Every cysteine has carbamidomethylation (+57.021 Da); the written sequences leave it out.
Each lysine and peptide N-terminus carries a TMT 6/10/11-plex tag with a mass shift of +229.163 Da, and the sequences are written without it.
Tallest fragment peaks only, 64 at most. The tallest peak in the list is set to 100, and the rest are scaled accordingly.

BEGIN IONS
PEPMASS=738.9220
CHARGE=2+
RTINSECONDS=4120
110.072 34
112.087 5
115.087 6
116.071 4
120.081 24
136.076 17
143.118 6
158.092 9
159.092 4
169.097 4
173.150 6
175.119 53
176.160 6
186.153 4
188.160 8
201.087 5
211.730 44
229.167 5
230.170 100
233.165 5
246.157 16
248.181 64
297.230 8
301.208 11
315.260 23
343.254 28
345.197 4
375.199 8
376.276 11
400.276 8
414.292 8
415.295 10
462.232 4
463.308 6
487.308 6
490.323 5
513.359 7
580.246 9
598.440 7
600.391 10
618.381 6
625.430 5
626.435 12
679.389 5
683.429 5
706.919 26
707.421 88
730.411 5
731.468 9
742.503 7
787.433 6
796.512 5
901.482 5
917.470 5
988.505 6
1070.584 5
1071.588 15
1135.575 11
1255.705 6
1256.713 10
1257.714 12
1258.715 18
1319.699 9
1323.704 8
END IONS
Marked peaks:
m/z 175.119: y1
m/z 375.199: y3
m/z 730.411: y6
m/z 343.254: b1
m/z 400.276: b2
m/z 513.359: b3
m/z 600.391: b4
m/z 158.092: y1-NH3
m/z 1070.584: y10-CH4SO
m/z 683.429: b5-CH4SO
m/z 796.512: b6-CH4SO
m/z 315.260: a1
m/z 706.919: parent-CH4SO++
m/z 112.087: imm(R-NH3)
m/z 230.170: whole tag
Best candidate: IGISM[+15.9949]ILEAER
Estimated confidence: high, 99%
Other candidates: none
Modifications: oxidation on M5
Theoretical neutral mass: 1475.8221 Da
Error: +5.0 ppm
Share of listed intensity explained: 33%
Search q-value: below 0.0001
Source protein: Cysteine synthase (Synpcc7942_1466, Q31N73)
Position in protein: 63-73
Measured neutral mass: 1475.829 Da
Residues the ladder does not order: I6-E8, A9-E10

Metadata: Sample origin: Synechococcus elongatus PCC 7942 = FACHB-805. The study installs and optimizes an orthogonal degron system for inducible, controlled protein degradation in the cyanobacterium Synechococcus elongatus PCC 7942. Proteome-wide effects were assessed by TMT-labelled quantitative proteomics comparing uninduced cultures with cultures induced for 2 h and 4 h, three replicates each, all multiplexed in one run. For digestion, trypsin was used.